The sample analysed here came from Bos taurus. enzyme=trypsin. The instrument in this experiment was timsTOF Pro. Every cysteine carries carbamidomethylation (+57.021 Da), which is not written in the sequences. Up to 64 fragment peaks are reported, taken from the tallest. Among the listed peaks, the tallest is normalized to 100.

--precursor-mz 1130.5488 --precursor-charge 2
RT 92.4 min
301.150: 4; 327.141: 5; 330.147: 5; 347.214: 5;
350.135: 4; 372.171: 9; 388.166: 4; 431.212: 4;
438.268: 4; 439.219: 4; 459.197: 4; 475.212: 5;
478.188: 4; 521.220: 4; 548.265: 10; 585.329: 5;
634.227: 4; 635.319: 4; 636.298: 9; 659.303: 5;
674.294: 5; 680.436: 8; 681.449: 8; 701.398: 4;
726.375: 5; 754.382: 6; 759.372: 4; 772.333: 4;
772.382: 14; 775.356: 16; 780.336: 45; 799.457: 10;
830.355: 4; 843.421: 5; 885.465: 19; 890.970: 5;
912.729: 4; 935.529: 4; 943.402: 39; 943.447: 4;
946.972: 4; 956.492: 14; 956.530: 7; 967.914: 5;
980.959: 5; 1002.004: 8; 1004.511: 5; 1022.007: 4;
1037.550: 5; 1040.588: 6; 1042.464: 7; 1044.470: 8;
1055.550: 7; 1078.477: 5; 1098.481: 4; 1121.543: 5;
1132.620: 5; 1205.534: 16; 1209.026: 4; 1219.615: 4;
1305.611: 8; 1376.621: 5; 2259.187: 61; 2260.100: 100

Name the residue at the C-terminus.
K = lysine.

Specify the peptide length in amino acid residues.
Its length is 19 residues.

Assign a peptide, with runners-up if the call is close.
EEIFGPVLAVYVYPDEEYK
How sure: 99%
Not ruled out: none found

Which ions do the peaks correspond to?
372.171 (b3); 439.219 (y3); 475.212 (internal VYPD); 634.227 (internal PDEEY); 754.382 (b7-H2O); 772.382 (b7); 780.336 (y6); 885.465 (b8); 943.402 (y7); 956.492 (b9); 1037.550 (b10-H2O); 1042.464 (y8); 1055.550 (b10); 1121.543 (prec-H2O(2+)); 1205.534 (y9); 2260.100 (prec)